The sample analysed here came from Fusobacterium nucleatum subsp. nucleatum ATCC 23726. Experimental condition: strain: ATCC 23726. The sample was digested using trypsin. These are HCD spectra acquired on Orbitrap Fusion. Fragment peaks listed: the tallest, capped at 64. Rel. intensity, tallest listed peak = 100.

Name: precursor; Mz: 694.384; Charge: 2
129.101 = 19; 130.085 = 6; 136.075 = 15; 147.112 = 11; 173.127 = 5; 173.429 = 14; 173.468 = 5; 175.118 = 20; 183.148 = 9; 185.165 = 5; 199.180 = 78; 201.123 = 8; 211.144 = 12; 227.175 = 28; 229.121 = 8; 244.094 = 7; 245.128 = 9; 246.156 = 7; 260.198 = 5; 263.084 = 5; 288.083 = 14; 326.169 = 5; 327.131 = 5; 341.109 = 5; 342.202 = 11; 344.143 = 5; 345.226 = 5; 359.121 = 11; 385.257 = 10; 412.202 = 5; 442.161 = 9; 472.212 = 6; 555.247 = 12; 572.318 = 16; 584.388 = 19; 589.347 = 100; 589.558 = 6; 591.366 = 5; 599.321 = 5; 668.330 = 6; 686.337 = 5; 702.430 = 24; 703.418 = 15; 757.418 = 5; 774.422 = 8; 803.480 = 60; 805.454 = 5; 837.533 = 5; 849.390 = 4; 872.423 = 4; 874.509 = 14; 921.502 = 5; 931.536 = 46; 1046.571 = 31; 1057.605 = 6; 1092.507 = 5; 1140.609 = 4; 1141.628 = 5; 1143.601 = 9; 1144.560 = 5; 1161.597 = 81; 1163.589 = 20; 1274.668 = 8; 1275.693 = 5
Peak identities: 175.118 (y1), 183.148 (int(IP-CO)), 199.180 (a2), 211.144 (int(IP)), 227.175 (b2), 244.094 (int(DGA)), 245.128 (int(PF)), 246.156 (y2), 288.083 (int(DDG)), 342.202 (b3), 344.143 (int(LDD)), 345.226 (y3), 359.121 (int(DDGA)), 572.318 (y5-NH3), 589.347 (y5), 668.330 (b7-H2O), 686.337 (b7), 702.430 (y6), 803.480 (y7), 874.509 (y8), 931.536 (y9), 1046.571 (y10), 1144.560 (y11-NH3), 1161.597 (y11), 1274.668 (y12)
Peptide: LLDDGATIPFVAR
Probability: 0.99
Runners-up: n/a
Mods: none | Calculated mass: 1386.7507 Da | Share of listed intensity explained: 67% | Bond coverage: 11 of 12 | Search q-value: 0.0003 | Taxon: Fusobacterium nucleatum | Precursor neutral mass: 1386.753 Da